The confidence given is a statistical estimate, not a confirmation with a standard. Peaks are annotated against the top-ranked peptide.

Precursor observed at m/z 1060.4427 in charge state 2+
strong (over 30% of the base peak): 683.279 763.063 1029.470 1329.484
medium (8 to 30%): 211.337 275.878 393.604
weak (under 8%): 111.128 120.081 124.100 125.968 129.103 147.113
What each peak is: 147.113 = y1, 1329.484 = b11, 129.103 = y1-H2O, 120.081 = F immonium
Ranking:
1. KDEMDDDTMFTTLGEEDK (uncertain, 60%)
Observed mass: 2118.871 Da

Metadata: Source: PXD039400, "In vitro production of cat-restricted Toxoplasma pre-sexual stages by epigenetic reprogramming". The study's record names Homo sapiens and Toxoplasma gondii RH. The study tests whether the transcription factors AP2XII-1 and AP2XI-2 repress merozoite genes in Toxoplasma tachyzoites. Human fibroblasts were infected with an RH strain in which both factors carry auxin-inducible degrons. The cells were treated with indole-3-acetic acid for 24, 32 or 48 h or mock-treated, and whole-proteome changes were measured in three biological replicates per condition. The sample: strain: RH AP2XII-1 mAID / AP2XI-2 mAID; material: infected human foreskin fibroblast cells; genotype: AP2XII-1 and AP2XI-2 conditional double knockdown (auxin-inducible degron); treatment: indole-3-acetic acid (AP2 depletion); time: 48 h; medium: DMEM with 10% fetal bovine serum. Protease: trypsin. Instrument = Q Exactive HF.